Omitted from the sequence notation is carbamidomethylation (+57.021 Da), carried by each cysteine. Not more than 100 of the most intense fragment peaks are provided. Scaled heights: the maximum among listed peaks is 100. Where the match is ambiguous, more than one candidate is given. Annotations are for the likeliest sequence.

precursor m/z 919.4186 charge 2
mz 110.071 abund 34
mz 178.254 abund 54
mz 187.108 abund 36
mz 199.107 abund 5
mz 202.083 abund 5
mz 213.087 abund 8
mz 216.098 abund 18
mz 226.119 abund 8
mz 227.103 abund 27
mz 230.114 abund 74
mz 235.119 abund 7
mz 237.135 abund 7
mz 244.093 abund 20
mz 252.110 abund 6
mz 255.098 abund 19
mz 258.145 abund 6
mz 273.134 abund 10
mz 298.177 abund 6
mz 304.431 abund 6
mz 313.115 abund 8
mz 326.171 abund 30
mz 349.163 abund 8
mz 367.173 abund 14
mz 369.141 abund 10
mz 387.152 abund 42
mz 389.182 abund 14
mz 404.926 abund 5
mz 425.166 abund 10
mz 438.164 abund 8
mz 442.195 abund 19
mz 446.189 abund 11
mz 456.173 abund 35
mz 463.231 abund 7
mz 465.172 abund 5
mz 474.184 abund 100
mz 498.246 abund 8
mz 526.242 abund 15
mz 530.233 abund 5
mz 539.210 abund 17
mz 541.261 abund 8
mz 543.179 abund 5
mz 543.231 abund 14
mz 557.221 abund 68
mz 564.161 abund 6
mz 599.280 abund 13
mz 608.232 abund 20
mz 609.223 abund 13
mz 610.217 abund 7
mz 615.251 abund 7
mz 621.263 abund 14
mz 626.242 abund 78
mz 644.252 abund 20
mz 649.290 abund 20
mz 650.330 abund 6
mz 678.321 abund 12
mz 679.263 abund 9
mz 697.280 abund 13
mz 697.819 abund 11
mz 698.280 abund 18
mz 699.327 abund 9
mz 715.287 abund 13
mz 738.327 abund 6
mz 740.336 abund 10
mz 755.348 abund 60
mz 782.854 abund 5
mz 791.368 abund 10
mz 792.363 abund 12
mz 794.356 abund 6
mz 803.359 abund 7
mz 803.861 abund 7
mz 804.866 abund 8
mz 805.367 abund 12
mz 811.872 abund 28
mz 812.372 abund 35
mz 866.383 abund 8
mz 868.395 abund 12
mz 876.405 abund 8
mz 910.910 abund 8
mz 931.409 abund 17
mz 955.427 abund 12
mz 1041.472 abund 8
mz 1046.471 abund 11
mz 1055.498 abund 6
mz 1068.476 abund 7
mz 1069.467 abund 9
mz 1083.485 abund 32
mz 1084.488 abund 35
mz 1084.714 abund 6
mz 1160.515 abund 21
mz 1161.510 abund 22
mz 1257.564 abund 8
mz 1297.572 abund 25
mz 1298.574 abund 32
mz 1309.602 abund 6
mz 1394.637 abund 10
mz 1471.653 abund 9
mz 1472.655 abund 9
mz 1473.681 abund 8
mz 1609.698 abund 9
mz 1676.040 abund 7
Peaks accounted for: imm H at 110.07, y2-NH3 at 213.09, b2 at 216.10, y2 at 230.11, internal PEV at 326.17, y3-H2O at 349.16, y3 at 367.17, internal YQP at 389.18, b4-NH3 at 425.17, b4 at 442.20, internal PEVH at 463.23, internal PQYH at 526.24, y4 at 530.23, b5 at 541.26, internal HNYQ at 543.23, y10²⁺ at 649.29, a6 at 650.33, b6 at 678.32, y6-NH3 at 738.33, internal PEVHNY at 740.34, y6 at 755.35, b7 at 792.36, y13-NH3²⁺ at 803.36, y13-NH3²⁺ 13C at 803.86, b13²⁺ at 804.87, b13²⁺ 13C at 805.37, y13²⁺ at 811.87, y13²⁺ 13C at 812.37, y7-NH3 at 866.38, parent-NH3²⁺ at 910.91, b8 at 955.43, y8 at 1046.47, a9 at 1055.50, b9 at 1083.49, b9 13C at 1084.49, y9 at 1160.52, y9 13C at 1161.51, y10 at 1297.57, y10 13C at 1298.57, b12 at 1471.65, b12 13C at 1472.66
Matches:
1) TNPEVHNYQPQYHPN (confidence 0.99)
Formula: C81H112N24O26 | Intensity explained: 44% | Backbone bonds with an ion: 10 of 14 | Protein: Band 4.1-like protein 4B (EPB41L4B, Q9H329) | Position in protein: 440-454 | Organism: Homo sapiens

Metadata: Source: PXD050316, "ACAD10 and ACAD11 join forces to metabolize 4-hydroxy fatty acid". This one is from Homo sapiens. Recorded for this sample: material: cell lysate affinity pull-down; extract: anti-HA pull-down. The proteins were cleaved with trypsin. Tandem mass spectra were obtained on Orbitrap Fusion Lumos by means of HCD fragmentation.